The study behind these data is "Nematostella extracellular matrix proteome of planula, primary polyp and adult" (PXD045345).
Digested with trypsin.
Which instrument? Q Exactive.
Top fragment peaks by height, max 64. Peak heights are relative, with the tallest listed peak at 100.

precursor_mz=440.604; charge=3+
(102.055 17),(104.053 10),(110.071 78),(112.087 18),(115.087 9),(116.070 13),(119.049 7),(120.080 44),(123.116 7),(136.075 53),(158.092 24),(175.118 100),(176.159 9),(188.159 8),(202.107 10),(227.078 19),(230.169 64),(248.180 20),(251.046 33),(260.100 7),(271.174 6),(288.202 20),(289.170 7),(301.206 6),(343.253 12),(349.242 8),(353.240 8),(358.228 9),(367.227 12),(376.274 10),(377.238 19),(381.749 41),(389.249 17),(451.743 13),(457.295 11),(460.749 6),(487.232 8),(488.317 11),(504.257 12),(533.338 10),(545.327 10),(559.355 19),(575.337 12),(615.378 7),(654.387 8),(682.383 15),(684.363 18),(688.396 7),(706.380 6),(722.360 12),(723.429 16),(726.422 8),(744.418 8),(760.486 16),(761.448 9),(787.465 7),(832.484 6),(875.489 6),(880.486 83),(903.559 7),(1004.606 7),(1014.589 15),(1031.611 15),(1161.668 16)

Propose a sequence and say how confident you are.
1) (tmt)-FRVEAVTLR	firm

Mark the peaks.
175.118,y(1)
288.202,y(2)
389.249,y(3)
488.317,y(4)
559.355,y(5)
688.396,y(6)
787.465,y(7)
377.238,b(1)
533.338,b(2)
761.448,b(4)
832.484,b(5)
158.092,y(1)-NH3
271.174,y(2)-NH3
615.378,b(3)-NH3
744.418,b(4)-NH3
1014.589,b(7)-H2O
349.242,a(1)
102.055,immonium E
112.087,immonium R-NH3
120.080,immonium F
230.169,tag ion